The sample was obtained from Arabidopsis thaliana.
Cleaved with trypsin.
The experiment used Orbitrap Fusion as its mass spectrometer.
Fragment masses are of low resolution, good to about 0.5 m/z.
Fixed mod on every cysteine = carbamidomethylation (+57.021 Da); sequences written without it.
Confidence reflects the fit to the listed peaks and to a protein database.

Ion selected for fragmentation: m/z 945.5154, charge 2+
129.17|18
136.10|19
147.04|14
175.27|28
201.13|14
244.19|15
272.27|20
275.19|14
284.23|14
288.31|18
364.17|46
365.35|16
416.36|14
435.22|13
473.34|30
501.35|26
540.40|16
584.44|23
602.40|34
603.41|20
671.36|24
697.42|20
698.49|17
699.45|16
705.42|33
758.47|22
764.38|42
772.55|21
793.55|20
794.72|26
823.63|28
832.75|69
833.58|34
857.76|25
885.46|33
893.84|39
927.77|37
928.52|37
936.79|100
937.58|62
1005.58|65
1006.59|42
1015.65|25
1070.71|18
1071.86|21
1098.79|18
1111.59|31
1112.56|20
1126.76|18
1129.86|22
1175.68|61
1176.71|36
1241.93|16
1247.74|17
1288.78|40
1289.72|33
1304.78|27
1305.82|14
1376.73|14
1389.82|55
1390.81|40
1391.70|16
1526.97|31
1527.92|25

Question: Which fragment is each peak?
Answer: p-H2O^2+ (936.79), y14^2+ (832.75), y8 (1005.58), y10 (1175.68), y12 (1389.82), b3 (364.17), y13^2+ (764.38), y8 M+1 (1006.59), y11 (1288.78), y12 M+1 (1390.81), y10 M+1 (1176.71), b5 (602.40), b8 (885.46), y11 M+1 (1289.72), y13 (1526.97), a4 (473.34), y1 (175.27), y14-H2O^2+ (823.63), b4 (501.35), y13 M+1 (1527.92), b5-H2O (584.44), b7 (772.55), b6-H2O (697.42), y6 (793.55), y2 (288.31), b3 M+1 (365.35)

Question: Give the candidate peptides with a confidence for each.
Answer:
* ILHHTIGLPDFTQELR (prob. 99%)

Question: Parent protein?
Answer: Pyruvate decarboxylase 2 (PDC2, Q9FFT4), residues 153 to 168; it is shared, with other genes numbering 2.